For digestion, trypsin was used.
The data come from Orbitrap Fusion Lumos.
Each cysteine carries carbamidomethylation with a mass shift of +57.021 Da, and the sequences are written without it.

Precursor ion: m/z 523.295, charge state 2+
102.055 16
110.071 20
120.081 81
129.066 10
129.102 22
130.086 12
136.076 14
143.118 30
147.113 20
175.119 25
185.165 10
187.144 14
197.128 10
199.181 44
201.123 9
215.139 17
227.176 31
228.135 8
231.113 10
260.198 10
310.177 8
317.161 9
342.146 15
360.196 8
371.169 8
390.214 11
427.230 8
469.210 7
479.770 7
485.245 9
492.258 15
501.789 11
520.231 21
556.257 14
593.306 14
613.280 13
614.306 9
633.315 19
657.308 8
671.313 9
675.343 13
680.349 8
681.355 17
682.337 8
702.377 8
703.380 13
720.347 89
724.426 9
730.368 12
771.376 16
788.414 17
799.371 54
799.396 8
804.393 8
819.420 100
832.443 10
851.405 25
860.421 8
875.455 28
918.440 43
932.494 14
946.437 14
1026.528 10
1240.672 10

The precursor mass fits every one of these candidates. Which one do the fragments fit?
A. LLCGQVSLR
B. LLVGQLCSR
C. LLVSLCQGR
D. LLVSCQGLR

Which one? C, LLVSLCQGR. The b and y ions that match come to 4 for A, 5 for B, 9 for C and 7 for D.

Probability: 0.99
What each peak is: {"y(7)": 819.420, "y(6)": 720.347, "a(2)": 199.181, "b(2)": 227.176, "y(1)": 175.119, "y(4)": 520.231, "y(5)": 633.315, "y(8)": 932.494, "y(5)(2+)": 317.161, "y(3)": 360.196}